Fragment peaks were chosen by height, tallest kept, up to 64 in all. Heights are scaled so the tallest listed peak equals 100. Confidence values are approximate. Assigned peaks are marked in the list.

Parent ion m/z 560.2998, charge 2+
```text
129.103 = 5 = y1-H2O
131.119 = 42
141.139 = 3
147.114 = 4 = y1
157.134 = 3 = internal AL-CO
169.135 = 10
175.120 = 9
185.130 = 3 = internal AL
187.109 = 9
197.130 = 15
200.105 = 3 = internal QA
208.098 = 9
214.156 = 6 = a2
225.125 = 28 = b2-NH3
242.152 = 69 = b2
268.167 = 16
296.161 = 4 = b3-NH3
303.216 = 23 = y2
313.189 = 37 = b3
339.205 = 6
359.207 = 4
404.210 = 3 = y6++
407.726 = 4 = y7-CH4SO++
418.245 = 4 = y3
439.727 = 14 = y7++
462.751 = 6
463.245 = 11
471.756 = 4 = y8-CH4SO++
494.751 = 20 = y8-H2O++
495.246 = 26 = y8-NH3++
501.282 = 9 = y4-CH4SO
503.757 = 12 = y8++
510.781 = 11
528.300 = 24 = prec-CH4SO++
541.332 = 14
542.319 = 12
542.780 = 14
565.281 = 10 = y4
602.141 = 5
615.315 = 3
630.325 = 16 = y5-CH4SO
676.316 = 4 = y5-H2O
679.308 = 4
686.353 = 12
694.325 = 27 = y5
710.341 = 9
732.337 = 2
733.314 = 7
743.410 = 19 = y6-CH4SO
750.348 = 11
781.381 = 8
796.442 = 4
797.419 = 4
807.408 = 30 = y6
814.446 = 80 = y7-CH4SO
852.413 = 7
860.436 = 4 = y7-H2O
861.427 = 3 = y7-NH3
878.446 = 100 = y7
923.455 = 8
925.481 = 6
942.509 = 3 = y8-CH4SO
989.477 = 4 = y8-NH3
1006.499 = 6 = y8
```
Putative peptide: LQALEM[Oxidation]DRK 99%
PTMs: oxidation on M6
Monoisotopic mass: 1118.5754 Da
Explained intensity: 68%
Bond coverage: 8 of 8
From protein: Spliceosome associated factor 3, U4/U6 recycling protein (SART3, Q15020)
Organism: Homo sapiens
Neutral mass: 1118.585 Da
Order not fixed by the main ion series: none

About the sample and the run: Source species: Homo sapiens. Fragmented by HCD.